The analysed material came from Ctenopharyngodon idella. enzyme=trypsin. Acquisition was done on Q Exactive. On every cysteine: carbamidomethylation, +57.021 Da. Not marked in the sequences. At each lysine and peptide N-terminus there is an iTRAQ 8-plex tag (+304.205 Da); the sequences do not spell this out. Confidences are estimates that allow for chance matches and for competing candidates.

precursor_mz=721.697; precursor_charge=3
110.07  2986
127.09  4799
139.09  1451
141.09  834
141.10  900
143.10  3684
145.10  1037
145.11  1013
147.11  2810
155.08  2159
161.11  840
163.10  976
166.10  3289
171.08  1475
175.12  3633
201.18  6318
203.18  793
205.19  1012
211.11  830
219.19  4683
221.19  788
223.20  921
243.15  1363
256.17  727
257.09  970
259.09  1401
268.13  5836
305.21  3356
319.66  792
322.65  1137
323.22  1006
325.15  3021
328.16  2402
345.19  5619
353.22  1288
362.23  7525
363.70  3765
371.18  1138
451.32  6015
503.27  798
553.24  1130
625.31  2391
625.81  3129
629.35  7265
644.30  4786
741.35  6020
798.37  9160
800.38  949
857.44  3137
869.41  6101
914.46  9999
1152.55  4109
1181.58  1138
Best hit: GPP(+15.99)GPMGPP(+15.99)GLAGPP(+15.99)GEP(+15.99)GR, probability 70% or other, probability 30%
Observed mass: 2162.069 Da
Annotated peaks: 127.09 internal-GP-CO | 155.08 internal-GP | 171.08 internal-P(+15.99)G | 175.12 y1 | 211.11 internal-PP(+15.99) | 268.13 internal-PP(+15.99)G | 305.21 intact tag | 322.65 y6++ | 325.15 internal-GPP(+15.99)G | 328.16 y3-NH3 | 345.19 y3 | 362.23 b1 | 371.18 y7++ | 553.24 internal-PP(+15.99)GPMG | 625.31 y13++ | 625.81 y13++ 13C | 629.35 b4 | 644.30 y6 | 741.35 y7 | 798.37 y8 | 857.44 b6 | 869.41 y9 | 914.46 b7 | 1152.55 y12 | 1181.58 b10